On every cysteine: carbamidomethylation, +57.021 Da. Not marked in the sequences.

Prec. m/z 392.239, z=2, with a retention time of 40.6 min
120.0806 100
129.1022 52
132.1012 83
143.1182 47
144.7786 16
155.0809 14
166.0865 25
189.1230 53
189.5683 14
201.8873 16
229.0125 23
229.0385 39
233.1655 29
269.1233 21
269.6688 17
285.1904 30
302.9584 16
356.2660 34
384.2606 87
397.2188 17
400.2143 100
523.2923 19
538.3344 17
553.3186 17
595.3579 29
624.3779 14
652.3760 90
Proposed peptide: KGVVPGGGL
Chance of being right: 0.99
Formula: C35H62N10O10; Theoretical neutral mass: 782.4650 Da; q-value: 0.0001; Precursor neutral mass: 782.463 Da
What each peak is:
132.1012 y1
189.1230 y2
400.2143 y5
285.1904 b3
384.2606 b4
538.3344 b6
269.6688 b6^2+
595.3579 b7
652.3760 b8
356.2660 a4
624.3779 a8
155.0809 internal-PG
269.1233 internal-PGGG

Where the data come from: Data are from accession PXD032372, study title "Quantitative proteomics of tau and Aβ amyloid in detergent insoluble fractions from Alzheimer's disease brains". The sample material stems from Homo sapiens. The sample: material: frontal cortex; clinical group: Alzheimer's disease. The protease used was Lys-N. Instrument and fragmentation method: Orbitrap Eclipse, HCD.